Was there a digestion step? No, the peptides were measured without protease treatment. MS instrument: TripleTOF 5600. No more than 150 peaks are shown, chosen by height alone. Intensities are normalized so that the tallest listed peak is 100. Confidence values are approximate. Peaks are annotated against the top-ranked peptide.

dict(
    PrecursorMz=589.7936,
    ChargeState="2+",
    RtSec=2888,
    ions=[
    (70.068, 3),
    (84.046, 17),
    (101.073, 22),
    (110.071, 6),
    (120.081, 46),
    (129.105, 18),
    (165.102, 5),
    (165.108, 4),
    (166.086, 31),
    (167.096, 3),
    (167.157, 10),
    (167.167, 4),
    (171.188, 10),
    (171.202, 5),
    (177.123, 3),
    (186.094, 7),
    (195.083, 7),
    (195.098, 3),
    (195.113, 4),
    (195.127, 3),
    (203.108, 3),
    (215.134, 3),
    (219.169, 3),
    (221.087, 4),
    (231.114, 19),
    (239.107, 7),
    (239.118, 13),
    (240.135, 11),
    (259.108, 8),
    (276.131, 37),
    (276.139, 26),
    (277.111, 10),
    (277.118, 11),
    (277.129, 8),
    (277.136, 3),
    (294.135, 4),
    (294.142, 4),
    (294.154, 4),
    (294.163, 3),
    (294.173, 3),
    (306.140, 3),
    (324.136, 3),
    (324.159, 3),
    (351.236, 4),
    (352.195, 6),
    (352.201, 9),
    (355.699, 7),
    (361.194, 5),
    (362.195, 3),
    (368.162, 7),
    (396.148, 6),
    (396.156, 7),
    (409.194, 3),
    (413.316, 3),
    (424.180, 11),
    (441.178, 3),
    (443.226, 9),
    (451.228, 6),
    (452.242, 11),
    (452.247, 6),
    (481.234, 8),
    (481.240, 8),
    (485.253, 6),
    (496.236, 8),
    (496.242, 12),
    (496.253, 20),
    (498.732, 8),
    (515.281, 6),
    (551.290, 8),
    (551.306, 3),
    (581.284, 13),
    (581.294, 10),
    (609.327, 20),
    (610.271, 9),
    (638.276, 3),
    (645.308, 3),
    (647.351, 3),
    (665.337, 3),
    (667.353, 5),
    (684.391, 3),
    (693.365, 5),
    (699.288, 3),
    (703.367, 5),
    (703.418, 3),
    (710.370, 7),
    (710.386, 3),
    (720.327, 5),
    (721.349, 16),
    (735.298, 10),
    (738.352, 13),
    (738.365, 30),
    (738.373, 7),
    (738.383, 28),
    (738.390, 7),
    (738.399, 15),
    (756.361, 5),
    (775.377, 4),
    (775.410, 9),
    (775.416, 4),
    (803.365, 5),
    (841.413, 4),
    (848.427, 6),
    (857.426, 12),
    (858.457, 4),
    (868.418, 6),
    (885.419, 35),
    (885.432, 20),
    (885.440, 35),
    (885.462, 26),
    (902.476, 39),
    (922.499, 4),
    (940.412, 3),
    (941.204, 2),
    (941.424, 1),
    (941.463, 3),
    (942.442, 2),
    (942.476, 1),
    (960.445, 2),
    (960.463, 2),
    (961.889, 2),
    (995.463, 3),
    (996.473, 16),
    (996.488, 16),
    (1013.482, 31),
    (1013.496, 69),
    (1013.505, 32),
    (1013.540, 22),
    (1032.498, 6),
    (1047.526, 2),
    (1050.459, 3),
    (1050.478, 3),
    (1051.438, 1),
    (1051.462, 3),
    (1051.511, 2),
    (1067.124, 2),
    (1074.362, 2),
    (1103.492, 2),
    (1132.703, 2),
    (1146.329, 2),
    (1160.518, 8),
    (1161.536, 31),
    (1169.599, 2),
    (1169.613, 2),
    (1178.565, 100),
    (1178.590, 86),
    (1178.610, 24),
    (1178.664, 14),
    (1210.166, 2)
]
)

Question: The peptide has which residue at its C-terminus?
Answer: F, phenylalanine.

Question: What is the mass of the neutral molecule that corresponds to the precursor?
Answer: With 1.00728 as the proton mass, (m/z − 1.00728) × 2 = 1177.573 Da.

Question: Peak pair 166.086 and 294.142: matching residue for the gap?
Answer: For a gap of 128.056, the match is glutamine (Q), with residue mass 128.059.

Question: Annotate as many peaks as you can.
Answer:
- 166.086: y1 +F
- 294.142: y2 +Q
- 1050.478: y8
- 496.253: b4
- 609.327: b5 +L
- 738.383: b6 +E
- 885.440: b7 +F
- 443.226: b7^2+
- 1013.505: b8 +Q
- 276.131: y2-18
- 277.118: y2-17
- 424.180: y3-17
- 665.337: y5-18
- 803.365: y6-17
- 1032.498: y8-18
- 240.135: b2-18
- 721.349: b6-17
- 868.418: b7-17
- 995.463: b8-18
- 996.473: b8-17
- 498.732: b8-17^2+
- 710.386: a6
- 581.284: prec-17^2+
- 1178.590: prec
- 352.195: int THL
- 368.162: int ETH
- 481.240: int ETHL
- 84.046: imm E-18
- 101.073: imm Q
- 110.071: imm H
- 120.081: imm F

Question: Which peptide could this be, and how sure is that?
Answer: KETHLEFQF
Probability correct: 0.99
Other contenders: nothing close